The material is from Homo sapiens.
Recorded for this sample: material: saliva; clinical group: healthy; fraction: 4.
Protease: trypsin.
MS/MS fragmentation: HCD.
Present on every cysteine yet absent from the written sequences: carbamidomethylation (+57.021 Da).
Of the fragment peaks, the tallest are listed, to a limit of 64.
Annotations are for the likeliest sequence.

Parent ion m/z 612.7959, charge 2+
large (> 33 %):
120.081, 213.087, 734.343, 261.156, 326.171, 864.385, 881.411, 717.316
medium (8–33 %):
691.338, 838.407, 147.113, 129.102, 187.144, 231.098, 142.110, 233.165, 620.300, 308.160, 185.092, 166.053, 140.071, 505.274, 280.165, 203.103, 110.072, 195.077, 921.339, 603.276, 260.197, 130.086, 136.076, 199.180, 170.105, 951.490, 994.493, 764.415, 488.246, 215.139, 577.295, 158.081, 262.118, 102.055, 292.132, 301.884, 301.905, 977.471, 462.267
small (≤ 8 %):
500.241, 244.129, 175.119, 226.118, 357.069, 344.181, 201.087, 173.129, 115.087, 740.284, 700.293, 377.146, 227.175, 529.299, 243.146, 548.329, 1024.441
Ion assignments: 102.055 -> a1, 120.081 -> imm. F, 129.102 -> y1-H2O, 130.086 -> y1-NH3, 147.113 -> y1, 187.144 -> internal-TL-CO, 203.103 -> a2, 213.087 -> b2-H2O, 215.139 -> internal-TL, 231.098 -> b2, 244.129 -> y2-H2O, 262.118 -> internal-FN, 326.171 -> b3-H2O, 344.181 -> b3, 377.146 -> internal-FND, 488.246 -> y4-NH3, 505.274 -> y4, 603.276 -> y5-NH3, 620.300 -> y5, 717.316 -> y6-NH3, 734.343 -> y6, 864.385 -> y7-NH3, 881.411 -> y7, 977.471 -> y8-NH3, 994.493 -> y8
Candidates, best first:
#1 ETLFNDSRN(+0.98)K, probability 98%
Modifications: deamidation on N9
Bonds covered: 6 of 9
Protein match: GRIP1-associated protein 1 (GRIPAP1, Q4V328)
Residues: 250-259
Taxon: Homo sapiens